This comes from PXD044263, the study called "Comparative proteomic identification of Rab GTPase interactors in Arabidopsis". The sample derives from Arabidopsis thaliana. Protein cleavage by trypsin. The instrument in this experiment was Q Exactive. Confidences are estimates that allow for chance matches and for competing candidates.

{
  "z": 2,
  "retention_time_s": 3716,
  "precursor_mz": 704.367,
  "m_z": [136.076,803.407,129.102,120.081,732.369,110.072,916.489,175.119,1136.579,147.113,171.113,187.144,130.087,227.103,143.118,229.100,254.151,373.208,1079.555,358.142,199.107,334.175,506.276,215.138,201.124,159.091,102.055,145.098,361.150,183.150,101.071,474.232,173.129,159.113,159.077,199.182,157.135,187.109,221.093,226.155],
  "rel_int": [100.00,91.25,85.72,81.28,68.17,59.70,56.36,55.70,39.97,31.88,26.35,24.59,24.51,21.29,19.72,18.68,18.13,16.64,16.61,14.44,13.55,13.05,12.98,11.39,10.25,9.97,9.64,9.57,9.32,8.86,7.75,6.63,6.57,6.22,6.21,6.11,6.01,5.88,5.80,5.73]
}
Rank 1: GTIGYIAPEMISR (confident)
Molecular formula: C62H102N16O19S
Calculated mass: 1406.7228 Da
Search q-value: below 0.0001
Stretches of unproven order: G1-T2, P8-E9, M10-S12
Peak assignments: 175.119 [y1], 506.276 [y4], 732.369 [y6], 803.407 [y7], 916.489 [y8], 1079.555 [y9], 1136.579 [y10], 159.077 [b2], 254.151 [b3-H2O], 474.232 [b5-H2O], 143.118 [internal-IG-CO], 171.113 [internal-IG], 173.129 [internal-IS-CO], 187.144 [internal-TI-CO], 199.107 [internal-PE-CO], 201.124 [internal-IS], 215.138 [internal-TI], 221.093 [internal-GY], 227.103 [internal-PE], 334.175 [internal-IGY], 358.142 [internal-PEM], 102.055 [Imm-E], 136.076 [Imm-Y]